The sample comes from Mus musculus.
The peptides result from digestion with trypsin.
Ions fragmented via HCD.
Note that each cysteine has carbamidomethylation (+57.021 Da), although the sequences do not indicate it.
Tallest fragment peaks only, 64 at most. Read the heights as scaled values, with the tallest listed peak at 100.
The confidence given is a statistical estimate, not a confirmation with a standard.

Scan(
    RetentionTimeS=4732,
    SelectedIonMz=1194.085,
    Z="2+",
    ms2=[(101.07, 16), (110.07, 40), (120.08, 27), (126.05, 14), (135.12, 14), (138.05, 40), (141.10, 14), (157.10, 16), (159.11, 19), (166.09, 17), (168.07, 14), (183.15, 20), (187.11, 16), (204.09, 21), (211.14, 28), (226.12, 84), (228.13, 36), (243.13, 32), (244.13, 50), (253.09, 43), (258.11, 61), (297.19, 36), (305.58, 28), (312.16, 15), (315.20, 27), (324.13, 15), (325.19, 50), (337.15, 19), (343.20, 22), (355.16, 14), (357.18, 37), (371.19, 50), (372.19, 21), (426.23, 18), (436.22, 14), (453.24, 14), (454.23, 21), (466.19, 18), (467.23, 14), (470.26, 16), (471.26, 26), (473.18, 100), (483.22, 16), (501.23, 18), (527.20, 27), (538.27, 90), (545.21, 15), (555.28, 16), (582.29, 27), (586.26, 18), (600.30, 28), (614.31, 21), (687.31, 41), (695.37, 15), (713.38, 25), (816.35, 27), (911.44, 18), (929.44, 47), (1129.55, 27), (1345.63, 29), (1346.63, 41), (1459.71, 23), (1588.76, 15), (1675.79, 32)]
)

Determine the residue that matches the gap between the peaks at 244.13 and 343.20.
The peaks are 99.07 apart, matching valine (V) with residue mass 99.07.

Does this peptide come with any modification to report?
Negative.

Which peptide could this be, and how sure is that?
VGSVQELSELSETVLETLHDAM (prob. 99%)

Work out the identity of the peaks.
473.18: y4; 226.12: b3-H2O; 371.19: internal QEL; 325.19: b4-H2O; 244.13: b3; 929.44: y8; 687.31: y6; 1346.63: y12 iso1; 110.07: immonium H; 357.18: internal VQE; 1345.63: y12; 600.30: b6; 315.20: a4; 816.35: y7; 582.29: b6-H2O; 471.26: b5; 713.38: b7; 343.20: b4; 372.19: internal GSVQ; 454.23: b5-NH3; 586.26: y5; 911.44: b9-H2O; 470.26: internal VQEL; 157.10: b2; 101.07: immonium Q; 695.37: b7-H2O; 324.13: internal HDA

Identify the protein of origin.
Collagen alpha-3(VI) chain (Col6a3, E9PWQ3), residues 1796 to 1817.

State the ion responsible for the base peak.
That peak, m/z 473.18, is y4: the last 4 residues (HDAM), charge 1+.